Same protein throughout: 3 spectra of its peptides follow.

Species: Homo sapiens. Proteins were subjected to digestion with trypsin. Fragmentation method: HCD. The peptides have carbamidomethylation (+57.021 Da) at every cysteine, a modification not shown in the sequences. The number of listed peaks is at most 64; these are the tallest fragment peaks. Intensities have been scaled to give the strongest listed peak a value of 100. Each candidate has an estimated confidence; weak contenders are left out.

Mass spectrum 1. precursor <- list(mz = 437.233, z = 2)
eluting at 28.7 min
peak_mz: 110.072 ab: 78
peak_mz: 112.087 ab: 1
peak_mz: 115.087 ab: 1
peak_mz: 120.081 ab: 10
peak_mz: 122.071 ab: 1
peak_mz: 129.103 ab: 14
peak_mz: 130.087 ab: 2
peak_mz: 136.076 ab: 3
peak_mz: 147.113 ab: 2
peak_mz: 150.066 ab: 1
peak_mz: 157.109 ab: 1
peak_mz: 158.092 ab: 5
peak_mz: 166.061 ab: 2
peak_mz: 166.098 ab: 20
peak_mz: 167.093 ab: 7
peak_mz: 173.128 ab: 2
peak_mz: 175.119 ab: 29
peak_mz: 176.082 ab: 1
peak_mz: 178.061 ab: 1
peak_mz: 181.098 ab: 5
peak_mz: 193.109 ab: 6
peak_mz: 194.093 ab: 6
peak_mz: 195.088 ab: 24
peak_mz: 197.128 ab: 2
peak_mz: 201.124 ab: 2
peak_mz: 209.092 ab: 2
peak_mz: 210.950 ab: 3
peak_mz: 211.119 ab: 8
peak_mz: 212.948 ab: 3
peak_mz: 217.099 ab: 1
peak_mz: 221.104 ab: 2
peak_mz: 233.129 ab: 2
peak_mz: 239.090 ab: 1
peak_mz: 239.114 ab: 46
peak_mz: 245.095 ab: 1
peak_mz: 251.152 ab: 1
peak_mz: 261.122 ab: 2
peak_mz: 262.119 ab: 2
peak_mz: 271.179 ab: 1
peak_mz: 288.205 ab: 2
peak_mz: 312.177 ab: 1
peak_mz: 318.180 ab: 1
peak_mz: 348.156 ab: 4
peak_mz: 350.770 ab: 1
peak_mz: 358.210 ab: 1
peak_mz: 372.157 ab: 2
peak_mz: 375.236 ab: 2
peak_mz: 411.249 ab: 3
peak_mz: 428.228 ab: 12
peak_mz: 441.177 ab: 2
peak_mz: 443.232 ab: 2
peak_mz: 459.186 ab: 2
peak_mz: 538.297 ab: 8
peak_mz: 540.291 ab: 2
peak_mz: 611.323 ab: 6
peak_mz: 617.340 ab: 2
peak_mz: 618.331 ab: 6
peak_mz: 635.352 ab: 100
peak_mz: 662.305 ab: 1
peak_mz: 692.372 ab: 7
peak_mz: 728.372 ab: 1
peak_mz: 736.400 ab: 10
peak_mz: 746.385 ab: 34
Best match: HTPYSIR
P(correct): 0.99
Ions assigned:
peak_mz: 110.072 ab: 78 label: immonium H
peak_mz: 112.087 ab: 1 label: immonium R-NH3
peak_mz: 115.087 ab: 1 label: ?
peak_mz: 120.081 ab: 10 label: ?
peak_mz: 122.071 ab: 1 label: ?
peak_mz: 129.103 ab: 14 label: ?
peak_mz: 130.087 ab: 2 label: ?
peak_mz: 136.076 ab: 3 label: immonium Y
peak_mz: 147.113 ab: 2 label: ?
peak_mz: 150.066 ab: 1 label: ?
peak_mz: 157.109 ab: 1 label: y1-H2O
peak_mz: 158.092 ab: 5 label: y1-NH3
peak_mz: 166.061 ab: 2 label: ?
peak_mz: 166.098 ab: 20 label: ?
peak_mz: 167.093 ab: 7 label: ?
peak_mz: 173.128 ab: 2 label: int(SI-CO)
peak_mz: 175.119 ab: 29 label: y1
peak_mz: 176.082 ab: 1 label: ?
peak_mz: 178.061 ab: 1 label: ?
peak_mz: 181.098 ab: 5 label: ?
peak_mz: 193.109 ab: 6 label: ?
peak_mz: 194.093 ab: 6 label: ?
peak_mz: 195.088 ab: 24 label: ?
peak_mz: 197.128 ab: 2 label: ?
peak_mz: 201.124 ab: 2 label: int(SI)
peak_mz: 209.092 ab: 2 label: ?
peak_mz: 210.950 ab: 3 label: ?
peak_mz: 211.119 ab: 8 label: a2
peak_mz: 212.948 ab: 3 label: ?
peak_mz: 217.099 ab: 1 label: ?
peak_mz: 221.104 ab: 2 label: b2-H2O
peak_mz: 233.129 ab: 2 label: int(PY-CO)
peak_mz: 239.090 ab: 1 label: ?
peak_mz: 239.114 ab: 46 label: b2
peak_mz: 245.095 ab: 1 label: ?
peak_mz: 251.152 ab: 1 label: ?
peak_mz: 261.122 ab: 2 label: int(PY)
peak_mz: 262.119 ab: 2 label: ?
peak_mz: 271.179 ab: 1 label: y2-NH3
peak_mz: 288.205 ab: 2 label: y2
peak_mz: 312.177 ab: 1 label: ?
peak_mz: 318.180 ab: 1 label: y5²⁺
peak_mz: 348.156 ab: 4 label: int(PYS)
peak_mz: 350.770 ab: 1 label: ?
peak_mz: 358.210 ab: 1 label: y3-NH3
peak_mz: 372.157 ab: 2 label: ?
peak_mz: 375.236 ab: 2 label: y3
peak_mz: 411.249 ab: 3 label: ?
peak_mz: 428.228 ab: 12 label: p-H2O²⁺
peak_mz: 441.177 ab: 2 label: ?
peak_mz: 443.232 ab: 2 label: ?
peak_mz: 459.186 ab: 2 label: ?
peak_mz: 538.297 ab: 8 label: y4
peak_mz: 540.291 ab: 2 label: ?
peak_mz: 611.323 ab: 6 label: ?
peak_mz: 617.340 ab: 2 label: y5-H2O
peak_mz: 618.331 ab: 6 label: y5-NH3
peak_mz: 635.352 ab: 100 label: y5
peak_mz: 662.305 ab: 1 label: ?
peak_mz: 692.372 ab: 7 label: ?
peak_mz: 728.372 ab: 1 label: ?
peak_mz: 736.400 ab: 10 label: y6
peak_mz: 746.385 ab: 34 label: ?

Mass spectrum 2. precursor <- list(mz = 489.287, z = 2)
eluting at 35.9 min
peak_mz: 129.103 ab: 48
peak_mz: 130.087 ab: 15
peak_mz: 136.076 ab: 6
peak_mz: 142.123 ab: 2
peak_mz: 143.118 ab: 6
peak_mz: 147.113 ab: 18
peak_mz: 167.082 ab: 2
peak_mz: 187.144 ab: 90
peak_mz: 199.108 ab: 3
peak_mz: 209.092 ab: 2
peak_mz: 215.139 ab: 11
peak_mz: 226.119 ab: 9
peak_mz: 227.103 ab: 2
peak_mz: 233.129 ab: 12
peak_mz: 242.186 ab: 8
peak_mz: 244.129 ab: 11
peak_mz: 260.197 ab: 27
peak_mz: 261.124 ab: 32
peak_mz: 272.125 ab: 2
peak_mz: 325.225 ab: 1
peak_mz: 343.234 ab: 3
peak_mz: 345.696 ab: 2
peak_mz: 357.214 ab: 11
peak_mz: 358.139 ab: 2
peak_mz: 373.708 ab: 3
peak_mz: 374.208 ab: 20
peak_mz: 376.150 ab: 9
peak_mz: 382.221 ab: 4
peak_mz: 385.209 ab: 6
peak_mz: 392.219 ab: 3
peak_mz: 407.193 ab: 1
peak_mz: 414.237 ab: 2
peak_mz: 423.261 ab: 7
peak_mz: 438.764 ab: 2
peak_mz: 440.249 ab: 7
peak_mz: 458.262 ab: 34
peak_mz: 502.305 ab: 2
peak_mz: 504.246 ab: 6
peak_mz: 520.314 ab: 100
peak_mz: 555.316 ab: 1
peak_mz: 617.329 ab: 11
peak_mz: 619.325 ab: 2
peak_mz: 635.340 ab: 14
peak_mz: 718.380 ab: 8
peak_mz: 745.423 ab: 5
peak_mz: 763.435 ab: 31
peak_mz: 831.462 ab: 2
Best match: TLKDPYLK
P(correct): 0.99
Ions assigned:
peak_mz: 129.103 ab: 48 label: y1-H2O
peak_mz: 130.087 ab: 15 label: y1-NH3
peak_mz: 136.076 ab: 6 label: immonium Y
peak_mz: 142.123 ab: 2 label: ?
peak_mz: 143.118 ab: 6 label: ?
peak_mz: 147.113 ab: 18 label: y1
peak_mz: 167.082 ab: 2 label: ?
peak_mz: 187.144 ab: 90 label: a2
peak_mz: 199.108 ab: 3 label: ?
peak_mz: 209.092 ab: 2 label: ?
peak_mz: 215.139 ab: 11 label: b2
peak_mz: 226.119 ab: 9 label: ?
peak_mz: 227.103 ab: 2 label: ?
peak_mz: 233.129 ab: 12 label: int(PY-CO)
peak_mz: 242.186 ab: 8 label: y2-H2O
peak_mz: 244.129 ab: 11 label: int(KD)
peak_mz: 260.197 ab: 27 label: y2
peak_mz: 261.124 ab: 32 label: int(PY)
peak_mz: 272.125 ab: 2 label: ?
peak_mz: 325.225 ab: 1 label: b3-H2O
peak_mz: 343.234 ab: 3 label: b3
peak_mz: 345.696 ab: 2 label: ?
peak_mz: 357.214 ab: 11 label: int(LKD)
peak_mz: 358.139 ab: 2 label: ?
peak_mz: 373.708 ab: 3 label: y6-NH3²⁺
peak_mz: 374.208 ab: 20 label: int(PYL)
peak_mz: 376.150 ab: 9 label: int(DPY)
peak_mz: 382.221 ab: 4 label: y6²⁺
peak_mz: 385.209 ab: 6 label: ?
peak_mz: 392.219 ab: 3 label: ?
peak_mz: 407.193 ab: 1 label: ?
peak_mz: 414.237 ab: 2 label: ?
peak_mz: 423.261 ab: 7 label: y3
peak_mz: 438.764 ab: 2 label: y7²⁺
peak_mz: 440.249 ab: 7 label: b4-H2O
peak_mz: 458.262 ab: 34 label: b4
peak_mz: 502.305 ab: 2 label: y4-H2O
peak_mz: 504.246 ab: 6 label: int(KDPY)
peak_mz: 520.314 ab: 100 label: y4
peak_mz: 555.316 ab: 1 label: b5
peak_mz: 617.329 ab: 11 label: y5-H2O
peak_mz: 619.325 ab: 2 label: ?
peak_mz: 635.340 ab: 14 label: y5
peak_mz: 718.380 ab: 8 label: b6
peak_mz: 745.423 ab: 5 label: y6-H2O
peak_mz: 763.435 ab: 31 label: y6
peak_mz: 831.462 ab: 2 label: b7

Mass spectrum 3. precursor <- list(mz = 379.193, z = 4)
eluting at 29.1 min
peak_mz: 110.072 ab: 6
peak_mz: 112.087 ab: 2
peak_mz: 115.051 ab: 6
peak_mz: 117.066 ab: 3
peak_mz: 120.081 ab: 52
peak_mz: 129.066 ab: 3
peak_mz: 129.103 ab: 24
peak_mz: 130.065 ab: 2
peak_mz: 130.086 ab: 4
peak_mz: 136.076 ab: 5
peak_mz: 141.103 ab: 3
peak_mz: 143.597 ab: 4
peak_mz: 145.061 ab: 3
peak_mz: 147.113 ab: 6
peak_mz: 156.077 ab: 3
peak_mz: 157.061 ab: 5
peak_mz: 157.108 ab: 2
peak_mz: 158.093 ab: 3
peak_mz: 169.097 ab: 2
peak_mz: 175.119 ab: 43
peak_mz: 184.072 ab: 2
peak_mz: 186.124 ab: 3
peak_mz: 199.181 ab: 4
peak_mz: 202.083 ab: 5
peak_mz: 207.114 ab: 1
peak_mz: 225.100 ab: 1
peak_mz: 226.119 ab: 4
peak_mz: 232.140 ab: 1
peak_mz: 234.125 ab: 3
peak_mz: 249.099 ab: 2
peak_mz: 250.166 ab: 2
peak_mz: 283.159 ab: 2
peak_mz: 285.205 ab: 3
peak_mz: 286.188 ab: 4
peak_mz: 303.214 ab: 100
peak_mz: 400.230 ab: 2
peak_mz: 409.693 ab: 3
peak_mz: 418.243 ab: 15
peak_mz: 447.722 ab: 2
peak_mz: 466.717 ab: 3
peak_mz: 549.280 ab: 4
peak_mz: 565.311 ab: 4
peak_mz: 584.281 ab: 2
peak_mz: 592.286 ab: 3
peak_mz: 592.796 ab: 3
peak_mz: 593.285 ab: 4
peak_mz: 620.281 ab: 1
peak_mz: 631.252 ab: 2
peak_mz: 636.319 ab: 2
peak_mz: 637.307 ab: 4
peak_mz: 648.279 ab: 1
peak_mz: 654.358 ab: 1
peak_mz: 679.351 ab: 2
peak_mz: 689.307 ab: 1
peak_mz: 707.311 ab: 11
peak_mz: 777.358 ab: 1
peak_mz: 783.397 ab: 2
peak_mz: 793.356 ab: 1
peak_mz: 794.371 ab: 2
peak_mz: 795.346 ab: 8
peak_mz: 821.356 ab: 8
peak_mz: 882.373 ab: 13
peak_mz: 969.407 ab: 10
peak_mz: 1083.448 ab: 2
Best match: KGGSSFRDNFDKR
P(correct): 0.99
Ions assigned:
peak_mz: 110.072 ab: 6 label: ?
peak_mz: 112.087 ab: 2 label: immonium R-NH3
peak_mz: 115.051 ab: 6 label: int(GG)
peak_mz: 117.066 ab: 3 label: int(GS-CO)
peak_mz: 120.081 ab: 52 label: immonium F
peak_mz: 129.066 ab: 3 label: ?
peak_mz: 129.103 ab: 24 label: ?
peak_mz: 130.065 ab: 2 label: ?
peak_mz: 130.086 ab: 4 label: ?
peak_mz: 136.076 ab: 5 label: ?
peak_mz: 141.103 ab: 3 label: ?
peak_mz: 143.597 ab: 4 label: y2-NH3²⁺
peak_mz: 145.061 ab: 3 label: int(GS)
peak_mz: 147.113 ab: 6 label: ?
peak_mz: 156.077 ab: 3 label: ?
peak_mz: 157.061 ab: 5 label: ?
peak_mz: 157.108 ab: 2 label: y1-H2O
peak_mz: 158.093 ab: 3 label: y1-NH3
peak_mz: 169.097 ab: 2 label: b2-NH3
peak_mz: 175.119 ab: 43 label: y1
peak_mz: 184.072 ab: 2 label: int(GGS-H2O)
peak_mz: 186.124 ab: 3 label: b2
peak_mz: 199.181 ab: 4 label: ?
peak_mz: 202.083 ab: 5 label: int(GGS)
peak_mz: 207.114 ab: 1 label: ?
peak_mz: 225.100 ab: 1 label: ?
peak_mz: 226.119 ab: 4 label: b3-NH3
peak_mz: 232.140 ab: 1 label: ?
peak_mz: 234.125 ab: 3 label: ?
peak_mz: 249.099 ab: 2 label: ?
peak_mz: 250.166 ab: 2 label: ?
peak_mz: 283.159 ab: 2 label: y4²⁺
peak_mz: 285.205 ab: 3 label: y2-H2O
peak_mz: 286.188 ab: 4 label: y2-NH3
peak_mz: 303.214 ab: 100 label: y2
peak_mz: 400.230 ab: 2 label: y3-H2O
peak_mz: 409.693 ab: 3 label: b8-NH3²⁺
peak_mz: 418.243 ab: 15 label: y3
peak_mz: 447.722 ab: 2 label: ?
peak_mz: 466.717 ab: 3 label: b9-NH3²⁺
peak_mz: 549.280 ab: 4 label: y8²⁺
peak_mz: 565.311 ab: 4 label: y4
peak_mz: 584.281 ab: 2 label: y9-NH3²⁺
peak_mz: 592.286 ab: 3 label: ?
peak_mz: 592.796 ab: 3 label: y9²⁺
peak_mz: 593.285 ab: 4 label: ?
peak_mz: 620.281 ab: 1 label: ?
peak_mz: 631.252 ab: 2 label: ?
peak_mz: 636.319 ab: 2 label: ?
peak_mz: 637.307 ab: 4 label: ?
peak_mz: 648.279 ab: 1 label: ?
peak_mz: 654.358 ab: 1 label: ?
peak_mz: 679.351 ab: 2 label: y5
peak_mz: 689.307 ab: 1 label: ?
peak_mz: 707.311 ab: 11 label: ?
peak_mz: 777.358 ab: 1 label: y6-NH3
peak_mz: 783.397 ab: 2 label: ?
peak_mz: 793.356 ab: 1 label: ?
peak_mz: 794.371 ab: 2 label: ?
peak_mz: 795.346 ab: 8 label: ?
peak_mz: 821.356 ab: 8 label: ?
peak_mz: 882.373 ab: 13 label: ?
peak_mz: 969.407 ab: 10 label: ?
peak_mz: 1083.448 ab: 2 label: ?

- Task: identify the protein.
  Nuclear RNA export factor 2 (NXF2, Q9GZY0).

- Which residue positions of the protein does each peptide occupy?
  KGGSSFRDNFDKR (30-42), HTPYSIR (78-84), TLKDPYLK (449-456).

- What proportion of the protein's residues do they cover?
  Out of 626 residues, 28; that is 4%.